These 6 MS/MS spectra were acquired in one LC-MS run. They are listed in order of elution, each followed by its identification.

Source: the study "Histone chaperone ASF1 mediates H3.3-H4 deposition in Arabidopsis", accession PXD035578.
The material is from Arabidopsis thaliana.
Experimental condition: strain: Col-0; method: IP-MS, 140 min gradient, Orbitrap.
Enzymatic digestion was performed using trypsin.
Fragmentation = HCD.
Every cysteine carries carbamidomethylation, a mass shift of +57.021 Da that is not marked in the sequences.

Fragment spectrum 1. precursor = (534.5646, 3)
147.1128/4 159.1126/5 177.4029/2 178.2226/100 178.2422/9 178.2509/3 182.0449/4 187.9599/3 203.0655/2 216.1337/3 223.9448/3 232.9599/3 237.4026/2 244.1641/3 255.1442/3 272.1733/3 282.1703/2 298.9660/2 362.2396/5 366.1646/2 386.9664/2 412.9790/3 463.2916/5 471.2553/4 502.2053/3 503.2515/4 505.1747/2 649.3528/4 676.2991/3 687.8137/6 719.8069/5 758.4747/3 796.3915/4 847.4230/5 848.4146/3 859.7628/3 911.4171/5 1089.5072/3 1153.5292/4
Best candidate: VSDM(+15.99)NQDM(+15.99)DATSKK (prob. 0.99)
What each peak is: {"147.1128": "y1", "362.2396": "y3", "463.2916": "y4", "649.3528": "y6", "796.3915": "y7", "911.4171": "y8", "1153.5292": "y10", "847.4230": "y8-CH4SO", "159.1126": "a2"}

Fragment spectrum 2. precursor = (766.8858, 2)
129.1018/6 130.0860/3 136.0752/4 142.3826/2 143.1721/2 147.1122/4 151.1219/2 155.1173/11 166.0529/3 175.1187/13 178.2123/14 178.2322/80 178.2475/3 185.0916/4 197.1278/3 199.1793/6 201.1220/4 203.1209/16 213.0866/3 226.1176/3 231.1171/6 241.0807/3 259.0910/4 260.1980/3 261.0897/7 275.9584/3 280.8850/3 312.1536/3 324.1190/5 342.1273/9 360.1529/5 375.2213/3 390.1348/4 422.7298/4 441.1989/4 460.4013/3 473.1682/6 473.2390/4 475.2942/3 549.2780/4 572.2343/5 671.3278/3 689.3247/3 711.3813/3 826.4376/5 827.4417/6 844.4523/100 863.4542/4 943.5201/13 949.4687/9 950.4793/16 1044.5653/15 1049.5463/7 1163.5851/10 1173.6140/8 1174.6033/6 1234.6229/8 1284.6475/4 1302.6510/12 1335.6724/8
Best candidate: VMEETVPSGILSDR (prob. 0.90)
What each peak is: {"175.1187": "y1", "844.4523": "y8", "422.7298": "y8++", "943.5201": "y9", "1044.5653": "y10", "1173.6140": "y11", "1302.6510": "y12", "231.1171": "b2", "360.1529": "b3", "689.3247": "b6", "473.2390": "y4-NH3", "826.4376": "y8-H2O", "1284.6475": "y12-H2O", "572.2343": "b5-H2O", "203.1209": "a2", "185.0916": "internal PS", "197.1278": "internal VP", "201.1220": "internal TV", "241.0807": "internal EE-H2O", "259.0910": "internal EE", "261.0897": "internal ME", "390.1348": "internal MEE"}

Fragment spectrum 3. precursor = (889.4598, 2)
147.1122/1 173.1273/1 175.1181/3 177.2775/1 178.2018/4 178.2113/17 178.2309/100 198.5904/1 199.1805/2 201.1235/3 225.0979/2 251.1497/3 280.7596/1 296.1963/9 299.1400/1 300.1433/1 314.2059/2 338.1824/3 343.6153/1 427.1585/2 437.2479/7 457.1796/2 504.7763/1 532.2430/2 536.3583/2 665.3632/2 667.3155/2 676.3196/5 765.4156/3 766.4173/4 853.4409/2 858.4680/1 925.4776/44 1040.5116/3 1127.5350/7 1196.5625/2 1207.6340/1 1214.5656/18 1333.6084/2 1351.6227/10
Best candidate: ISLLHSSDPYLDVYR (prob. 0.99)
What each peak is: {"175.1181": "y1", "338.1824": "y2", "437.2479": "y3", "665.3632": "y5", "925.4776": "y7", "1040.5116": "y8", "1127.5350": "y9", "1214.5656": "y10", "1351.6227": "y11", "676.3196": "y11++", "201.1235": "b2", "314.2059": "b3", "853.4409": "b8", "1196.5625": "y10-H2O", "1333.6084": "y11-H2O", "667.3155": "y11-H2O++", "296.1963": "b3-H2O", "173.1273": "a2", "225.0979": "internal HS", "251.1497": "internal LH", "427.1585": "internal HSSD"}

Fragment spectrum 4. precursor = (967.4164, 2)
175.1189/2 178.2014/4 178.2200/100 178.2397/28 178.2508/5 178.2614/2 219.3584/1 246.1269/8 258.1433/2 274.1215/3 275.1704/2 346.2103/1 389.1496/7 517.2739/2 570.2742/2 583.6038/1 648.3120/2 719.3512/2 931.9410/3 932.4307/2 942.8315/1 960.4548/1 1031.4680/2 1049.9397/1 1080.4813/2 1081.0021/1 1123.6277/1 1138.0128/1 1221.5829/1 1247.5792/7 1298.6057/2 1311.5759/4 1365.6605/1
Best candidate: CLDFSPGSGFM(+15.99)AMGNAAGK (prob. 0.90)
What each peak is: {"275.1704": "y3", "346.2103": "y4", "517.2739": "y6", "648.3120": "y7", "719.3512": "y8", "1311.5759": "y14", "274.1215": "b2", "389.1496": "b3", "258.1433": "y3-NH3", "1247.5792": "y14-CH4SO", "246.1269": "a2"}

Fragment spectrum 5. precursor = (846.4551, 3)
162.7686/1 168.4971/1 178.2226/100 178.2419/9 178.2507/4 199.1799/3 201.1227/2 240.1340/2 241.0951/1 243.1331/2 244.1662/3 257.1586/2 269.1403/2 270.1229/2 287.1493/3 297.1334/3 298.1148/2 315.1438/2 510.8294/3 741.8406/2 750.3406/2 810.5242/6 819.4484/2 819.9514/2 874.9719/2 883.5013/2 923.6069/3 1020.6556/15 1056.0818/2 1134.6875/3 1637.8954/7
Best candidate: QWIESQKPDSGFNPLSLRPLPK (prob. 0.90)
What each peak is: {"244.1662": "y2", "810.5242": "y7", "923.6069": "y8", "1020.6556": "y9", "510.8294": "y9++", "1134.6875": "y10", "1637.8954": "y15", "819.4484": "y15++", "883.5013": "y16++", "315.1438": "b2", "874.9719": "y16-NH3++", "297.1334": "b2-H2O", "298.1148": "b2-NH3", "750.3406": "b13-H2O++", "287.1493": "a2", "819.9514": "y15++ isotope"}

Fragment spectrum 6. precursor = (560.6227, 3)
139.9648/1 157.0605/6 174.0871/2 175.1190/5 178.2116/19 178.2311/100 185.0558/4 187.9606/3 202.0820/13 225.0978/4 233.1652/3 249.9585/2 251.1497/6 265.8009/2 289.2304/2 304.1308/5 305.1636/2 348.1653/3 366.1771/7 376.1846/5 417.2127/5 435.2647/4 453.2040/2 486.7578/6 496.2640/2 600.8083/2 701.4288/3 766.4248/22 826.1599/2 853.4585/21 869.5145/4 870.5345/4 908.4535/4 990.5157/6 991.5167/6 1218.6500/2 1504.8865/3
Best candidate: SNFIDLHSPTFVFR (prob. 0.90)
What each peak is: {"175.1190": "y1", "766.4248": "y6", "853.4585": "y7", "990.5157": "y8", "202.0820": "b2", "305.1636": "y2-NH3", "486.7578": "y8-H2O++", "600.8083": "y10-H2O++", "185.0558": "b2-NH3", "174.0871": "a2", "366.1771": "internal DLH", "376.1846": "internal FID", "991.5167": "y8 isotope"}